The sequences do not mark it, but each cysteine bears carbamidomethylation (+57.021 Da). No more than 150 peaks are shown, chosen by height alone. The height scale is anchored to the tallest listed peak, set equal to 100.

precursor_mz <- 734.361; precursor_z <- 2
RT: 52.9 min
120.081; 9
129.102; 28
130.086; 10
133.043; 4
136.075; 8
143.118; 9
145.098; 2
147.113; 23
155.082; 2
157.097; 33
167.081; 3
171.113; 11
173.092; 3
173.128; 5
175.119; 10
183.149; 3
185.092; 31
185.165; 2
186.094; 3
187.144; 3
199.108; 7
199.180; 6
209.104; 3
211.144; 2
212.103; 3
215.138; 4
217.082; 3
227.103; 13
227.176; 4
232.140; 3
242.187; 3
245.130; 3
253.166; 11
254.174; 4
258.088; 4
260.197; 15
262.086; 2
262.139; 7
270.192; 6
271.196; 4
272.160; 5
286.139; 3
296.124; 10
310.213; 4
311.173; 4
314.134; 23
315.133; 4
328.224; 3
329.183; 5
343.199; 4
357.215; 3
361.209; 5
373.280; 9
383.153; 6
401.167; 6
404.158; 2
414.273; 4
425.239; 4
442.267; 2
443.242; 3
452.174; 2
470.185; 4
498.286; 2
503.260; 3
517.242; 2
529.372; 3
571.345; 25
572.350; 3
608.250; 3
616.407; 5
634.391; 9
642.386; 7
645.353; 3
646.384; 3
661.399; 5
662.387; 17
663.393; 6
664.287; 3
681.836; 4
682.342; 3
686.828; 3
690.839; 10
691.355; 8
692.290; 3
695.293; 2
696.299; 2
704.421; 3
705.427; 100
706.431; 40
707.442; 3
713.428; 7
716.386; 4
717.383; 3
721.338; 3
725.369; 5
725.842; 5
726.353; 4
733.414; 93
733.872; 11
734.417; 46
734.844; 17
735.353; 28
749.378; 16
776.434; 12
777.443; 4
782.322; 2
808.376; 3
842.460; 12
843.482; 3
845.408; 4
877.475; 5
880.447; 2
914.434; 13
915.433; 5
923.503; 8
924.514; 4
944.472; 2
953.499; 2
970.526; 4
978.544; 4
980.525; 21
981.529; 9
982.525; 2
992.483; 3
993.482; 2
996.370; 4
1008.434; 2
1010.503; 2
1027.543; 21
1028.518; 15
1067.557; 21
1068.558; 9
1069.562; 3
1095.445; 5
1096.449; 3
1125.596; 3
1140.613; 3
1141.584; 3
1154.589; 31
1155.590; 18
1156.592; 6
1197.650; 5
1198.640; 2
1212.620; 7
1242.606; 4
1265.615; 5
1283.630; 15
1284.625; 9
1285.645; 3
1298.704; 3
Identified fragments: y1 +K 147.113 | y2 +L 260.197 | y3 +I 373.280 | y5 +GV 529.372 | y6 +S 616.407 | y7 +C 776.434 | y8 +F 923.503 | y9 +G 980.525 | y10 +S 1067.557 | y11 +S 1154.589 | y12 +E 1283.630 | y13^2 +P 690.839 | b2 +SP 185.092 | b3 +E 314.134 | b4 +S 401.167 | b7 +SGF 692.290 | b10 +CSG 996.370 | b11 +V 1095.445 | y1-H2O 129.102 | y1-NH3 130.086 | y2-H2O 242.187 | y12-H2O 1265.615 | y13-H2O^2 681.836 | b2-H2O 167.081 | b3-H2O 296.124 | b4-H2O 383.153 | b5-H2O 470.185 | a2 157.097 | a3 286.139 | p-NH3^2 725.842 | SGVI internal 357.215 | CSGV internal 404.158 | immonium F 120.081 | immonium C(cam) 133.043 | b2 isotope 186.094 | y13-H2O^2 isotope 682.342 | y7 isotope 777.443 | y8 isotope 924.514 | y9 isotope 981.529 | y9 2nd isotope 982.525 | y10 isotope 1068.558 | y10 2nd isotope 1069.562 | b11 isotope 1096.449 | y11 isotope 1155.590 | y11 2nd isotope 1156.592 | y12 isotope 1284.625
Leading candidate: SPESSGFCSGVILK
Conf.: high
Modified residues: only the fixed ones
Calculated monoisotopic mass: 1466.7075 Da
Explained intensity: 35%
Bond coverage: 13 of 13
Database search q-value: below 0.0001
Organism: Dicentrarchus labrax
Measured neutral mass: 1466.707 Da
Apparently also in the isolation window: VATGLGQEAAPLVDK, 2+, precursor 734.90. Ions: b2 171.113 | y2 262.139 | b3 272.160 | b4 329.183 | y3 361.209 | b5 442.267 | y5 571.345 | y6 642.386 | y8 842.460 | y9 970.526 | y10 1027.543 | y12 1197.650

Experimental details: This one is from Dicentrarchus labrax. The study characterises the serum proteome of European sea bass by shotgun proteomics and compares serum from fish vaccinated against red-spotted grouper nervous necrosis nodavirus (RGNNV) with serum from unvaccinated fish. Conditions of this sample: material: blood serum. Protein digestion was performed with trypsin. Analysis was carried out on Orbitrap Exploris 480.